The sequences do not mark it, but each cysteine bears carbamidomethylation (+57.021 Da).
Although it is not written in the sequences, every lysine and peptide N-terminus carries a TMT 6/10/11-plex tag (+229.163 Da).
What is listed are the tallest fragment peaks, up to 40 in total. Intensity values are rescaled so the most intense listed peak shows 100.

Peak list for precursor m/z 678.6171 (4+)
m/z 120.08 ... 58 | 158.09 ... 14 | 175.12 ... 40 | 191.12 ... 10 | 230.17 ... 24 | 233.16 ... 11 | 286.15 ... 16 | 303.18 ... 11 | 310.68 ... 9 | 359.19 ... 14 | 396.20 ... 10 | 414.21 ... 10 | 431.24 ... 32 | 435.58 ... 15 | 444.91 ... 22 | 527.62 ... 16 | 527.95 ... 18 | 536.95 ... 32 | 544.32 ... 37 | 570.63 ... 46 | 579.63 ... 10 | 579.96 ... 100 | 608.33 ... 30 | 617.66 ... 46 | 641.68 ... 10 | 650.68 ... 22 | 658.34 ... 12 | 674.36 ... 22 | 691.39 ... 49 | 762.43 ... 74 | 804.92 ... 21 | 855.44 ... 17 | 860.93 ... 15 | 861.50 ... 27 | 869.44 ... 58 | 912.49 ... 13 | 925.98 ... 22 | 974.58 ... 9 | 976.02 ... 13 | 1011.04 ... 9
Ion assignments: 120.08 -> imm. F; 158.09 -> y1-NH3; 175.12 -> y1; 230.17 -> cleaved tag; 286.15 -> y2-NH3; 303.18 -> y2; 359.19 -> b4²⁺; 414.21 -> y3-NH3; 431.24 -> y3; 444.91 -> b7³⁺; 536.95 -> b9³⁺; 544.32 -> y4; 579.96 -> b10³⁺; 608.33 -> y10-NH3²⁺; 617.66 -> b11³⁺; 650.68 -> b12³⁺; 658.34 -> b7-NH3²⁺; 674.36 -> b13³⁺; 691.39 -> y5; 762.43 -> y6; 804.92 -> b9²⁺; 860.93 -> b10-NH3²⁺; 861.50 -> y7; 869.44 -> b10²⁺; 925.98 -> b11²⁺; 974.58 -> y8; 1011.04 -> b13²⁺
ID: SERDEKEFEELVAFIQQR (0.99)
PTMs: only the fixed ones
Chemical formula: C114[13C]8H193N29[15N]2O38
Mass error: +2.2 ppm
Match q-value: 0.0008
Measured neutral mass: 2710.439 Da
Stretches of unproven order: S1-D4, E5-E7, F8-E9

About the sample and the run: The sample material stems from Mus musculus. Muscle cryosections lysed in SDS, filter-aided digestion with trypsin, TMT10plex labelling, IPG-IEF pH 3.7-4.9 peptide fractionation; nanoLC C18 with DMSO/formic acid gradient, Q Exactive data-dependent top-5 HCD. The sample: strain: C57BL/6 background; material: tibialis anterior muscle; health: mixed: healthy and Duchenne muscular dystrophy models; time: 16 weeks of age; multiplexed genotypes: wild type, mdx, mdx52 (3 mice each); fraction: IEF fraction 50. The digest was prepared with trypsin. Note that the data were acquired on Q Exactive with HCD fragmentation.